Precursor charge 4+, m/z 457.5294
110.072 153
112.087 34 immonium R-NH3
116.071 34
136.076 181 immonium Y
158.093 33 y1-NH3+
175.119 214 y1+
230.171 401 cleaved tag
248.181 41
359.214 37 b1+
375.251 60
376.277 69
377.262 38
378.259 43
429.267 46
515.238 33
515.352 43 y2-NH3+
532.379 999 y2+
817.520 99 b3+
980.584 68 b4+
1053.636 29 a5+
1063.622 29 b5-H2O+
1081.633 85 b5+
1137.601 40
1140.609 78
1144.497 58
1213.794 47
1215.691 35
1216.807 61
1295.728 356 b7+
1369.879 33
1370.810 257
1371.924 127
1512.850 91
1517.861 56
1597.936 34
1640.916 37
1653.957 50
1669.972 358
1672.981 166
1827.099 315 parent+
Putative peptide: (tmt)-ETK(tmt)YTVDK(tmt)R (99%)
PTMs: a TMT 6/10/11-plex tag on the N-terminus, a TMT 6/10/11-plex tag on K3 and a TMT 6/10/11-plex tag on K8; Calculated mass: 1826.0870 Da; Matched intensity: 59%; Cleavages seen: 6 of 8; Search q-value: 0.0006; Protein: Interferon-induced, double-stranded RNA-activated protein kinase (EIF2AK2, P19525); Organism: Homo sapiens; Stretches of unproven order: T2-K3, V6-D7

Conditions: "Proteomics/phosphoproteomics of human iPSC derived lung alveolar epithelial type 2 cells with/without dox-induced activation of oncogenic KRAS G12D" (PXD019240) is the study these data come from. The material is from Homo sapiens. Conditions of this sample: strain: iPSC line with NKX2-1 GFP and SFTPC tdTomato reporters; material: iPSC-derived alveolar epithelial type 2 cells; genotype: doxycycline-inducible KRAS G12D in AAVS1; extract: whole proteome; tmt mix: doxycycline vs vehicle. Proteins were subjected to digestion with trypsin. Which instrument? Q Exactive HF-X. Charge deconvolution was applied to those fragments whose charge was readable.